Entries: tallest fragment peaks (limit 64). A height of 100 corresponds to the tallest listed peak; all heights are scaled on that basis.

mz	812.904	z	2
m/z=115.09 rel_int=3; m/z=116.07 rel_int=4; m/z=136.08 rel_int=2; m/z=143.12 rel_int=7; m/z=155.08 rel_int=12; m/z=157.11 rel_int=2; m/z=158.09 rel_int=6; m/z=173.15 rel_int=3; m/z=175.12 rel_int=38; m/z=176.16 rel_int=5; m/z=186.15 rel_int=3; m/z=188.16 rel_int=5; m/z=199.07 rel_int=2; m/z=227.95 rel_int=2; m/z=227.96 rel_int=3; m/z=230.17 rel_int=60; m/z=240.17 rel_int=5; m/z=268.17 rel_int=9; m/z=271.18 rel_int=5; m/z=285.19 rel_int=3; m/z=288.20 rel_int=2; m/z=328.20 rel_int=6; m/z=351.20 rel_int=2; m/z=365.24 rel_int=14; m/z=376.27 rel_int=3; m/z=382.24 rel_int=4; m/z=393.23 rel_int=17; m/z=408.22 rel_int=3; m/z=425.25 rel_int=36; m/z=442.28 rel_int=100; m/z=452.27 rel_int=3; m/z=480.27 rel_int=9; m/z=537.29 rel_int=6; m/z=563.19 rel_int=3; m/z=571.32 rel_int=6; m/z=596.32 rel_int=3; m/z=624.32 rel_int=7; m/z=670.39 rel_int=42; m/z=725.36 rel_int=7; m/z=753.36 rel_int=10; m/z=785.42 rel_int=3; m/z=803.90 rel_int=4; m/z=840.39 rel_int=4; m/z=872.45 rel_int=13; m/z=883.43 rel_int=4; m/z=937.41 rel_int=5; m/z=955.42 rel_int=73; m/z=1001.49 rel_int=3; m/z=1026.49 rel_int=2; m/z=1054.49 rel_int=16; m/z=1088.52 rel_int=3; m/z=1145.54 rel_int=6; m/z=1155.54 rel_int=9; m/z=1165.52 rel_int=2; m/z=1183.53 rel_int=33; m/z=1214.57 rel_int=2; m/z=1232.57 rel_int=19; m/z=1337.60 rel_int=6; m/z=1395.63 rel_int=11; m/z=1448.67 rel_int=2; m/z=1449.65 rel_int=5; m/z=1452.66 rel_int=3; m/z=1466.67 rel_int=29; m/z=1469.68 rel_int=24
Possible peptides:
1. [+229.1629]-YSGSESDVEPGIR | very high, 99%
Mods: a TMT 6/10/11-plex tag on the N-terminus
Chemical formula: C66[13C]4H110N17[15N]O26
Matched intensity: 82%
Bonds covered: 11 of 12
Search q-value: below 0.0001
Observed mass: 1623.793 Da
Residues whose order the peaks leave open: P10-G11
Fragment assignments:
m/z=115.09 rel_int=3 id=none; m/z=116.07 rel_int=4 id=none; m/z=136.08 rel_int=2 id=imm Y; m/z=143.12 rel_int=7 id=none; m/z=155.08 rel_int=12 id=PG internal; m/z=157.11 rel_int=2 id=y1-H2O+; m/z=158.09 rel_int=6 id=y1-NH3+; m/z=173.15 rel_int=3 id=none; m/z=175.12 rel_int=38 id=y1+; m/z=176.16 rel_int=5 id=none; m/z=186.15 rel_int=3 id=none; m/z=188.16 rel_int=5 id=none; m/z=199.07 rel_int=2 id=none; m/z=227.95 rel_int=2 id=none; m/z=227.96 rel_int=3 id=none; m/z=230.17 rel_int=60 id=tag ion; m/z=240.17 rel_int=5 id=none; m/z=268.17 rel_int=9 id=PGI internal; m/z=271.18 rel_int=5 id=y2-NH3+; m/z=285.19 rel_int=3 id=none; m/z=288.20 rel_int=2 id=y2+; m/z=328.20 rel_int=6 id=y3-NH3+; m/z=351.20 rel_int=2 id=none; m/z=365.24 rel_int=14 id=a1+; m/z=376.27 rel_int=3 id=none; m/z=382.24 rel_int=4 id=none; m/z=393.23 rel_int=17 id=b1+; m/z=408.22 rel_int=3 id=none; m/z=425.25 rel_int=36 id=y4-NH3+; m/z=442.28 rel_int=100 id=y4+; m/z=452.27 rel_int=3 id=a2+; m/z=480.27 rel_int=9 id=b2+; m/z=537.29 rel_int=6 id=b3+; m/z=563.19 rel_int=3 id=none; m/z=571.32 rel_int=6 id=y5+; m/z=596.32 rel_int=3 id=a4+; m/z=624.32 rel_int=7 id=b4+; m/z=670.39 rel_int=42 id=y6+; m/z=725.36 rel_int=7 id=a5+; m/z=753.36 rel_int=10 id=b5+; m/z=785.42 rel_int=3 id=y7+; m/z=803.90 rel_int=4 id=prec-H2O++; m/z=840.39 rel_int=4 id=b6+; m/z=872.45 rel_int=13 id=y8+; m/z=883.43 rel_int=4 id=none; m/z=937.41 rel_int=5 id=b7-H2O+; m/z=955.42 rel_int=73 id=b7+; m/z=1001.49 rel_int=3 id=y9+; m/z=1026.49 rel_int=2 id=a8+; m/z=1054.49 rel_int=16 id=b8+; m/z=1088.52 rel_int=3 id=y10+; m/z=1145.54 rel_int=6 id=y11+; m/z=1155.54 rel_int=9 id=a9+; m/z=1165.52 rel_int=2 id=b9-H2O+; m/z=1183.53 rel_int=33 id=b9+; m/z=1214.57 rel_int=2 id=y12-H2O+; m/z=1232.57 rel_int=19 id=y12+; m/z=1337.60 rel_int=6 id=b11+; m/z=1395.63 rel_int=11 id=none; m/z=1448.67 rel_int=2 id=none; m/z=1449.65 rel_int=5 id=none; m/z=1452.66 rel_int=3 id=none; m/z=1466.67 rel_int=29 id=none; m/z=1469.68 rel_int=24 id=none

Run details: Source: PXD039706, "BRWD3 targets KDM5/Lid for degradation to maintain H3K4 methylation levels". Biological source: Drosophila melanogaster. Sample details: material: embryos; time: 18-24 h after egg laying; extract: anti-HA immunoprecipitation; mixed conditions: BRWD3-HA IP and Oregon-R control IP, 3 replicates each. Digestion enzyme: trypsin. Precursors were fragmented using HCD; instrument: Orbitrap Fusion.